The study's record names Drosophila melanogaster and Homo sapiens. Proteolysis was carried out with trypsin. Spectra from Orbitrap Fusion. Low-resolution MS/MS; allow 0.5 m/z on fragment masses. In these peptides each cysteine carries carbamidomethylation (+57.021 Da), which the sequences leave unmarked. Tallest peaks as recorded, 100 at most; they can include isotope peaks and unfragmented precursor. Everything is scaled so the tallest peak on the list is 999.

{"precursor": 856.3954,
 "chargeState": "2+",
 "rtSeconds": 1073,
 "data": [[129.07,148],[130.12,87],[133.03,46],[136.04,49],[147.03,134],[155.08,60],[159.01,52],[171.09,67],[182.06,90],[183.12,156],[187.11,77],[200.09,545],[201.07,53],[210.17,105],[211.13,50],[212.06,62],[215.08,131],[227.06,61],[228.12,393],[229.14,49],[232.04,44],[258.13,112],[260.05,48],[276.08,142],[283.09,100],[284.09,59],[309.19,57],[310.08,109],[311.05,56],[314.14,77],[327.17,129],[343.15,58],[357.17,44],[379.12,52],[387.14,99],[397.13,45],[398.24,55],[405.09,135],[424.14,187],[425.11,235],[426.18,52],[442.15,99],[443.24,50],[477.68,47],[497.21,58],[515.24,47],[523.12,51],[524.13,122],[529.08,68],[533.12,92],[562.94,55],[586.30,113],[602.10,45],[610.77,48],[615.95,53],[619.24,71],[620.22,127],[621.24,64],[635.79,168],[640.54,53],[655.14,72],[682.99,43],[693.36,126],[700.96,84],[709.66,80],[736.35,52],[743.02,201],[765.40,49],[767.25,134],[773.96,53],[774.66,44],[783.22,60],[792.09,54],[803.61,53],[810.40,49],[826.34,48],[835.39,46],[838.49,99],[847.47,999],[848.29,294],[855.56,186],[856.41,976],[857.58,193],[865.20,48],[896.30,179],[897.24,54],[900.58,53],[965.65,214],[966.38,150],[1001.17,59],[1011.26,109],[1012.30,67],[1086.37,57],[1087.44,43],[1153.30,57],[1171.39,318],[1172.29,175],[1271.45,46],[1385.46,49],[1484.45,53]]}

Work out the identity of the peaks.
147.03: y1, 276.08: y2, 405.09: y3, 533.12: y4, 620.22: y5, 767.25: y6, 896.30: y7, 1011.26: y8, 1171.39: y9, 586.30: y9^2, 635.79: y10^2, 1385.46: y11, 693.36: y11^2, 743.02: y12^2, 228.12: b2, 327.17: b3, 442.15: b4, 129.07: y1-18, 258.13: y2-18, 387.14: y3-18, 515.24: y4-18, 1153.30: y9-18, 210.17: b2-18, 309.19: b3-18, 310.08: b3-17, 424.14: b4-18, 425.11: b4-17, 523.12: b5-18, 524.13: b5-17, 200.09: a2, 847.47: parent-18^2, 426.18: b4-17 M+1, 621.24: y5 M+1, 897.24: y7 M+1, 1012.30: y8 M+1, 1172.29: y9 M+1

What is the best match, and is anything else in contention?
1. QVVDVCDEFSKEEK (0.99)

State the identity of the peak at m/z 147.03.
Identity of m/z 147.03: y1 - the last residue (K), charge 1+.

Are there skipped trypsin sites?
The enzyme failed to cut after K11, giving a count of 1.

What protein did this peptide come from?
ATP-dependent RNA helicase p62 (Rm62, P19109, Drosophila melanogaster), residues 502 to 515; it is shared, with other genes numbering 1.